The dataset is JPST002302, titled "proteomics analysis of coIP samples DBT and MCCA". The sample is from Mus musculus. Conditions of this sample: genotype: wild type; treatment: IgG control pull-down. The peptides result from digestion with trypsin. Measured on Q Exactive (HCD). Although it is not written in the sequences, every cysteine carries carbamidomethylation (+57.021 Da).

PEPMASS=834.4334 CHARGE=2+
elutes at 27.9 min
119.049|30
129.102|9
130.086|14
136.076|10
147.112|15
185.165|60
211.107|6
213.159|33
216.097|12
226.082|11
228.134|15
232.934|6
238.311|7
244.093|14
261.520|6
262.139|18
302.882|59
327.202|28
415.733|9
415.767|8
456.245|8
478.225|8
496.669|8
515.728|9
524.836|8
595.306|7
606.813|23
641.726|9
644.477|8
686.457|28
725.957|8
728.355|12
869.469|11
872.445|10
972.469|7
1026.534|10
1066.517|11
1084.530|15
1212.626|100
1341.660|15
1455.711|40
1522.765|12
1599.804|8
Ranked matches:
1. VLNEDRYSSTIKDK (0.90)
Modifications: none | Chemical formula: C71H118N20O26 | Monoisotopic mass: 1666.8526 Da | Mass error: -0.2 ppm | Intensity explained: 59% | Protein: DnaJ homolog subfamily B member 13 (Dnajb13, Q80Y75) | Taxon: Mus musculus | Observed mass: 1666.852 Da | Order not shown by the fragments: V1-L2, D5-K12
Fragment matches: 129.102 y1-18, 130.086 y1-17, 136.076 imm. Y, 147.112 y1, 185.165 a2, 213.159 b2, 216.097 int NE-28, 226.082 int NE-18, 228.134 int LN, 244.093 int NE, 262.139 y2, 327.202 b3, 456.245 b4, 606.813 y10^2, 728.355 y12^2, 1212.626 y10, 1341.660 y11, 1455.711 y12